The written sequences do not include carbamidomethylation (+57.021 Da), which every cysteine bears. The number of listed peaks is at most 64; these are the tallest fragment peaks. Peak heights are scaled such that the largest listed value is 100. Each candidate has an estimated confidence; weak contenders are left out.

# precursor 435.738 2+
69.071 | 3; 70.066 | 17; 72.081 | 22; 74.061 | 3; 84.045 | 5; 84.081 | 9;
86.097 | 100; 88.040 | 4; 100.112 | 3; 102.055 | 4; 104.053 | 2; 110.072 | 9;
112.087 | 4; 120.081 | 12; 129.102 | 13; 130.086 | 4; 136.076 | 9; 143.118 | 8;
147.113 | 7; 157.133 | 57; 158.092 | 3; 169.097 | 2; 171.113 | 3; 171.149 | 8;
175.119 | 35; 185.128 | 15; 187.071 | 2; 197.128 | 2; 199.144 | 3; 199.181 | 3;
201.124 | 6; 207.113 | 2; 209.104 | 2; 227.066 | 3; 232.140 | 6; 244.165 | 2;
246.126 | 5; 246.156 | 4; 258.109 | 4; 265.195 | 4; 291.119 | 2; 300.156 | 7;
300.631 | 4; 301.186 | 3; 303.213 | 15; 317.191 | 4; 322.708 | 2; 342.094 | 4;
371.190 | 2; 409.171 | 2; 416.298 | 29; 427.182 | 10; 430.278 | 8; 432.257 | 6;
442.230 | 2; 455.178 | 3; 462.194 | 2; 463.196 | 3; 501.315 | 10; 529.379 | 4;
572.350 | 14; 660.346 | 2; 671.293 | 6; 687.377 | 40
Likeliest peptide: [Gln->pyro-Glu]-QDDILKR
Confidence: almost certain, 99%
Theoretical neutral mass: 869.4607 Da
Intensity explained: 39%
Cleavages seen: 5 of 6
Protein: Aminoacyl tRNA synthase complex-interacting multifunctional protein 2 (Aimp2, Q8R010)
Position in protein: 59-65
Organism: Mus musculus
Marked peaks:
84.045 a1+
84.081 immonium K-NH3
86.097 immonium L/I
88.040 immonium D
112.087 immonium R-NH3
158.092 y1-NH3+
175.119 y1+
227.066 b2+
265.195 y4++
303.213 y2+
322.708 y5++
342.094 b3+
416.298 y3+
427.182 a4+
455.178 b4+
529.379 y4+
Looks chimeric with: AIDAALAAR/2 at m/z 436.25, with b2+ 185.128, y2+ 246.156, b3+ 300.156, y3+ 317.191, b4+ 371.190, y4+ 430.278, b5+ 442.230, y5+ 501.315, y6+ 572.350, y7+ 687.377

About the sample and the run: Biological source: Mus musculus. The sample: material: whole brain lysate immunoprecipitate; treatment: anti-Gαo IP, GDP; dose: 100 µM nucleotide; extract: gel plug in-gel tryptic digest. Cleaved with trypsin. These spectra were measured on Q Exactive Plus.